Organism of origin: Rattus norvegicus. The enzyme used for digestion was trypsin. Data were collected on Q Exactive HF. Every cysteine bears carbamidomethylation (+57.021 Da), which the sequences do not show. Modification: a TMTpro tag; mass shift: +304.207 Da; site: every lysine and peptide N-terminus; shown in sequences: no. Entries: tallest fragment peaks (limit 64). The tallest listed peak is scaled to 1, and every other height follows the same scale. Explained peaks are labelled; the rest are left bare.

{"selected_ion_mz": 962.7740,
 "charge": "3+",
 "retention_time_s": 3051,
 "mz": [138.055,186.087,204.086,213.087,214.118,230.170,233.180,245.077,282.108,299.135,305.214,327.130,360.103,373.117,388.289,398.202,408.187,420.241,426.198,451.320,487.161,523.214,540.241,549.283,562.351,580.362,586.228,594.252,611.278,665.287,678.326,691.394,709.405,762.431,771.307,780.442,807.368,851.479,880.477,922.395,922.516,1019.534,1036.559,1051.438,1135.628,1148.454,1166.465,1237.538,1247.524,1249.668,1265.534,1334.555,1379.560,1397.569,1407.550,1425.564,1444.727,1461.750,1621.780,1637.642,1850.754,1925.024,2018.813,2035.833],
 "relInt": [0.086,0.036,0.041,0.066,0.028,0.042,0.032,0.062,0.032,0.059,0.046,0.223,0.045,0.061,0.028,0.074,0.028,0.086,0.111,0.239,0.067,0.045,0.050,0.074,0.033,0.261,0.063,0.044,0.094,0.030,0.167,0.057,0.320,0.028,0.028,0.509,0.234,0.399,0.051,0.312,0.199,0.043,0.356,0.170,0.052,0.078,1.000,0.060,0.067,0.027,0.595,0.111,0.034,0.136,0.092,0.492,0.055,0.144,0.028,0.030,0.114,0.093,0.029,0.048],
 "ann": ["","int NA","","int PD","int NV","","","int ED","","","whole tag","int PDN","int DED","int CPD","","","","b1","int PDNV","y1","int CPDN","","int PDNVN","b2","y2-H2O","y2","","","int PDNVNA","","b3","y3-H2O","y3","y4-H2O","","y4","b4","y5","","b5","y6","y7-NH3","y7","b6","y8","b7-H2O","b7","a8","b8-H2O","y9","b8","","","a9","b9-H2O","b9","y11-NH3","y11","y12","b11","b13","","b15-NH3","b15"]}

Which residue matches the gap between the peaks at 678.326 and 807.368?
The spacing comes out at 129.042. That corresponds to glutamate (E), residue mass 129.043.

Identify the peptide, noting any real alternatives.
DEEEDEDVCPDNVNAAAEEK (confidence 99%)

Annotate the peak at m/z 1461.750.
You are looking at y11 at m/z 1461.750, which corresponds to the last 11 residues (PDNVNAAAEEK), charge 1+.

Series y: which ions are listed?
y1, y2, y3, y4, y5, y6, y7, y8, y9, y11 and y12.

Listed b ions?
b1, b2, b3, b4, b5, b6, b7, b8, b9, b11, b13 and b15.

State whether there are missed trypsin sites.
None were missed.